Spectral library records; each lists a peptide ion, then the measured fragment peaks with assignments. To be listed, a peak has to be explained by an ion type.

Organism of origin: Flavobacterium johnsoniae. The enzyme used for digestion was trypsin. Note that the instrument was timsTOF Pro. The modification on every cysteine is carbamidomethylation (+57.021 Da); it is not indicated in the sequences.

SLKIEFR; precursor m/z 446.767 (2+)
692.406:100.00 [y5]
564.313:77.69 [y4]
451.228:40.04 [y3]
322.185:25.39 [y2]
675.383:22.51 [y5-NH3]
892.529:19.26 [precursor]
338.195:17.91 [y5-NH3++]
403.251:4.13 [y6++]
329.219:2.46 [b3]
243.134:2.04 [int IE]
442.308:2.04 [b4]
Probability: 0.99

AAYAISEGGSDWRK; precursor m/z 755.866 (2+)
1510.726:100.00 [precursor]
1021.474:17.79 [y9]
1135.566:9.36 [y10 13C]
934.439:7.81 [y8]
1134.556:7.71 [y10]
377.180:7.67 [b4]
748.367:5.81 [y6]
306.144:5.68 [b3]
489.294:5.63 [y3]
747.363:5.28 [precursor-NH3++]
805.404:5.06 [y7]
490.264:4.61 [b5]
419.229:3.68 [int AYAI]
Probability: 0.99

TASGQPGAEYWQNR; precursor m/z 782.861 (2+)
1120.517:100.00 [y9]
445.205:28.22 [b5]
427.192:21.22 [b5-H2O]
603.297:11.19 [y4]
417.217:9.08 [y3]
766.366:8.14 [y5]
273.121:6.10 [int SGQ]
1392.636:5.44 [y12]
895.403:3.74 [y6]
400.186:3.16 [y3-NH3]
688.300:2.94 [y12-NH3++]
428.177:2.34 [b5-NH3]
966.441:2.32 [y7]
670.317:1.97 [b8]
799.363:1.97 [b9]
644.791:1.77 [y11-NH3++]
542.250:1.51 [b6]
317.141:1.42 [b4]
615.791:1.42 [y10-H2O++]
Probability: 0.99